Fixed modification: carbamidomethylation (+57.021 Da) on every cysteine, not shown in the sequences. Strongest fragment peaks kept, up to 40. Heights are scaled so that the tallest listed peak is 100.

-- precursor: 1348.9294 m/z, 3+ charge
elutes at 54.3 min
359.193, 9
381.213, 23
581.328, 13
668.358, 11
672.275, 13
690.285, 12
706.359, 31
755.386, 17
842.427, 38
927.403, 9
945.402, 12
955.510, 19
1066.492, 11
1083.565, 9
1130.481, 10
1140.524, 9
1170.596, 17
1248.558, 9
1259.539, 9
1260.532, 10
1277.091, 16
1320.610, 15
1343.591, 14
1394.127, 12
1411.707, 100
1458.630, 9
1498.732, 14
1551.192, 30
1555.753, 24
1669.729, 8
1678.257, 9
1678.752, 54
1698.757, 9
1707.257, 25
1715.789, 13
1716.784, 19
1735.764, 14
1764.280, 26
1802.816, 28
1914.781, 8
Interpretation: ASLSCGGGPGTGQEFSGSEFSK(gg)SCGSPGSSQLSSSSLYAK [probable, 90%]
Modifications: a diglycine remnant of ubiquitin on K22
Chemical formula: C166H258N48O66S2
Monoisotopic mass: 4043.7749 Da
Error: -2.1 ppm
Explained intensity: 67%
Bond coverage: 19 of 39
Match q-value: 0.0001
Taxon: Mus musculus
Neutral mass: 4043.766 Da
Interpreted peaks: b4 (359.193), y3 (381.213), y5 (581.328), y6 (668.358), b8-H2O (672.275), b8 (690.285), y14^2 (706.359), y7 (755.386), y8 (842.427), b11-H2O (927.403), b11 (945.402), y9 (955.510), y20^2 (1066.492), y10 (1083.565), b13 (1130.481), y11 (1170.596), b14 (1259.539), b14 M+1 (1260.532), y14 (1411.707), y15 (1498.732), y16 (1555.753), y32-NH3^2 (1669.729), y32^2 (1678.257), y17-NH3 (1698.757), y17 (1715.789), y17 M+1 (1716.784), y18 (1802.816)

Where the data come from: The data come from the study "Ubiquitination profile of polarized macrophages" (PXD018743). Organism of origin: Mus musculus. Recorded for this sample: material: macrophages; treatment: vehicle (PBS); extract: K-ε-GG ubiquitin remnant peptide enrichment. The protease used was trypsin. Precursors were fragmented using HCD; instrument: Q Exactive.